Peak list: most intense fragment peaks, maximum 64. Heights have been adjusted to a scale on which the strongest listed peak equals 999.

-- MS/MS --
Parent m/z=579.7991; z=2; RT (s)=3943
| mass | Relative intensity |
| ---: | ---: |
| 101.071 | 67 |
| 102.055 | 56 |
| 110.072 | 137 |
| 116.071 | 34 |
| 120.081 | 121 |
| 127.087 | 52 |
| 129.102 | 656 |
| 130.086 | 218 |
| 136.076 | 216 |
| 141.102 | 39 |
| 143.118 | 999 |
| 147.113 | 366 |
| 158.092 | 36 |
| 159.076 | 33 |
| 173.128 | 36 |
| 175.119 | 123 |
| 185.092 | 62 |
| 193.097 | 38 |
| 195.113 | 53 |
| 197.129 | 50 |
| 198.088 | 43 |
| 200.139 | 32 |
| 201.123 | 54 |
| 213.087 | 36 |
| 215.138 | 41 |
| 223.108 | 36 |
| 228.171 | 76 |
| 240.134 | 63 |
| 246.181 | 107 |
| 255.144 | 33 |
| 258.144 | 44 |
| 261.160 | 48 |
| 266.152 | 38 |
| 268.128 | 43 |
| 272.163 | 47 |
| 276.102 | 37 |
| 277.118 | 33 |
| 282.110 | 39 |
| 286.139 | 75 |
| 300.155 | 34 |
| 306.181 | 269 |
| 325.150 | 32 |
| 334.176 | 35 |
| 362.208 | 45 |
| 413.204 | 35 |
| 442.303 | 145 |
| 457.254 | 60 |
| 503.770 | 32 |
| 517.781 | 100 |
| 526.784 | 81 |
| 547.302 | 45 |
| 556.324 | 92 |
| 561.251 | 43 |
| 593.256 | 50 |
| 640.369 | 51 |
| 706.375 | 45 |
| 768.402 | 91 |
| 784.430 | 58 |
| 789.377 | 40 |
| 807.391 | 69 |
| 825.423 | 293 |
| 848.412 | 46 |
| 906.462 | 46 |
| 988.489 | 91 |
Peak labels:
  101.071 imm. Q
  136.076 imm. Y
  143.118 a(1)+
  158.092 y(1)-NH3+
  175.119 y(1)+
  255.144 y(2)-NH3+
  306.181 a(2)+
  334.176 b(2)+
  457.254 y(4)+
  556.324 y(5)+
  768.402 y(7)+
  825.423 y(8)+
  988.489 y(9)+
Leading candidate: [Carbamidomethyl]-LYGPDVGQPR (probable)
Modified residues: carbamidomethylation on the N-terminus | Molecular formula: C51H79N15O16 | Calculated mass: 1157.5829 Da | Precursor mass error: +0.6 ppm | Explained intensity: 39% | Cleavages seen: 6 of 9 | Protein's organism: Homo sapiens | Precursor neutral mass: 1157.584 Da | Order not shown by the fragments: P4-D5, G7-P9

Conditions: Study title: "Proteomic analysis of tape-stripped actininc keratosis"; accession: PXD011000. The material is from Homo sapiens. Experimental condition: material: skin stratum corneum (tape strip); clinical group: actinic keratosis lesion. Protein cleavage by trypsin. Fragmentation was carried out by HCD, with Q Exactive as the instrument.